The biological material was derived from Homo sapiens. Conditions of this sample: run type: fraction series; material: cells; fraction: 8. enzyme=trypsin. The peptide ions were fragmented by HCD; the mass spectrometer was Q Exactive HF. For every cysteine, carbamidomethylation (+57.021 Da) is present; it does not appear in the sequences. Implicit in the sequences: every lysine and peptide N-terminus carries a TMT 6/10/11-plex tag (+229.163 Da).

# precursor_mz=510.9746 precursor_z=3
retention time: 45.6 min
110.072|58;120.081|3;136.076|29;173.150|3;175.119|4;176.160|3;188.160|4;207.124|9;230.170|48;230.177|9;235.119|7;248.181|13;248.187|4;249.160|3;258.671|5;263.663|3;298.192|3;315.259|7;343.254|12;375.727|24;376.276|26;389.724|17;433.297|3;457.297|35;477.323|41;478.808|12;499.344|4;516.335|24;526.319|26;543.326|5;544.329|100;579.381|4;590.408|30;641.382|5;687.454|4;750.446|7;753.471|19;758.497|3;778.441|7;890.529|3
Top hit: INSPHYLTK
Reliability: 0.99
Other contenders: none found
PTMs: only the fixed ones; From protein: Calpain-7 (CAPN7, Q9Y6W3); Residues: 633-641; Species: Homo sapiens; Precursor neutral mass: 1529.902 Da; Residues the ladder does not order: none
Assignments:
b3	544.329
imm(H)	110.072
whole tag	230.170
y2	477.323
b2	457.297
y3	590.408
imm(Y)	136.076
b3-H2O	526.319
y1	376.276
a3	516.335
y4	753.471
b5 2+	389.724
b1	343.254
int PH-CO	207.124
b5	778.441
a5	750.446
a1	315.259
int PH	235.119
b4	641.382
y5	890.529